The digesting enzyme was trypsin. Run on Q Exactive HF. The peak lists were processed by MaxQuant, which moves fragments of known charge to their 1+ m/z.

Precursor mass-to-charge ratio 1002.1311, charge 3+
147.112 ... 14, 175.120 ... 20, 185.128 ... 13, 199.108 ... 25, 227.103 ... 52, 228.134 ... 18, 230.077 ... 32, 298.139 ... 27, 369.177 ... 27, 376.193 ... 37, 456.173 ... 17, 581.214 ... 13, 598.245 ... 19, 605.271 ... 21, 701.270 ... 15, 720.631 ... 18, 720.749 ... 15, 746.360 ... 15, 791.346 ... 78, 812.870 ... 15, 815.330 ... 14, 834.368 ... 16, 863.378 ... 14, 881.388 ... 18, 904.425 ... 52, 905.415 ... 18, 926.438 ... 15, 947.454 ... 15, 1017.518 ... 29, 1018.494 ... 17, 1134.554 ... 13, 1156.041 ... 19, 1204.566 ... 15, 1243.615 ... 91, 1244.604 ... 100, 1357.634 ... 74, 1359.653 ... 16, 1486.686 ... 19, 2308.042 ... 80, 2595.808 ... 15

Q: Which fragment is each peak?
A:
m/z 175.120: y1
m/z 376.193: y3
m/z 605.271: y5
m/z 791.346: y6
m/z 904.425: y7
m/z 1017.518: y8
m/z 1243.615: y10
m/z 1357.634: y11
m/z 1486.686: y12
m/z 2308.042: y19
m/z 230.077: b2
m/z 456.173: b4
m/z 598.245: b6
m/z 834.368: b8
m/z 947.454: b9
m/z 881.388: b16^2
m/z 581.214: b6-17
m/z 199.108: internal-PE-28
m/z 227.103: internal-PE
m/z 298.139: internal-PEA
m/z 369.177: internal-PEAA

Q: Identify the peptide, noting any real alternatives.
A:
#1 DNPEAAVHIFEGTHENPELIWNDNSR, 99%

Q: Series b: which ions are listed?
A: b2, b4, b6, b8, b9 and b16.

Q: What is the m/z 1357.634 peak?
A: The ion y11 gives the peak at m/z 1357.634; it corresponds to the last 11 residues (NPELIWNDNSR), charge 1+.

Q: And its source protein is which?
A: DnaJ homolog subfamily C member 13 (DNAJC13, O75165), residues 1910 to 1935.